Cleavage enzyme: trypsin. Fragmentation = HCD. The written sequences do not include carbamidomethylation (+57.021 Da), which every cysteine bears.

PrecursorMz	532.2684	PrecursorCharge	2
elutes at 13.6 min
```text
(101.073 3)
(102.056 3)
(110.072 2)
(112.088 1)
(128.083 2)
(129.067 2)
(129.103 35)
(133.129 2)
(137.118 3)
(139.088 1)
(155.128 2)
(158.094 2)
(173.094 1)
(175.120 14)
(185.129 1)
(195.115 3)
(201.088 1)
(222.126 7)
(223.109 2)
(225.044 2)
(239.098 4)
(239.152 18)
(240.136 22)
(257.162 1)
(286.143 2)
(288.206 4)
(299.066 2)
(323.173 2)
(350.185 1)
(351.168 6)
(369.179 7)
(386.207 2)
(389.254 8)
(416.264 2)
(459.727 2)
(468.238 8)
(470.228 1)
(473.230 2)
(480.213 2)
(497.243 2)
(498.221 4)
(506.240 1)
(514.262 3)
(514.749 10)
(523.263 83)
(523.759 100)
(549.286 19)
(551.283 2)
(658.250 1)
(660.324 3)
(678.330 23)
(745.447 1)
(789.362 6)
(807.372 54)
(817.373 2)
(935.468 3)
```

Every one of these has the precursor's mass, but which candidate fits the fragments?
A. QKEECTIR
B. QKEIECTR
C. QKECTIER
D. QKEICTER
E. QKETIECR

A, sequence QKEECTIR. Matched b and y fragment ions: 10 for A, 7 for B, 7 for C, 7 for D and 7 for E.

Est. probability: 99%
Peak identities: 175.120 [y1], 288.206 [y2], 389.254 [y3], 549.286 [y4], 678.330 [y5], 807.372 [y6], 935.468 [y7], 468.238 [y7++], 257.162 [b2], 386.207 [b3], 158.094 [y1-NH3], 660.324 [y5-H2O], 789.362 [y6-H2O], 459.727 [y7-NH3++], 239.152 [b2-H2O], 240.136 [b2-NH3], 369.179 [b3-NH3], 497.243 [b4-H2O], 498.221 [b4-NH3], 658.250 [b5-NH3], 101.073 [a1], 523.263 [parent-H2O++], 523.759 [parent-NH3++], 102.056 [imm(E)], 112.088 [imm(R-NH3)]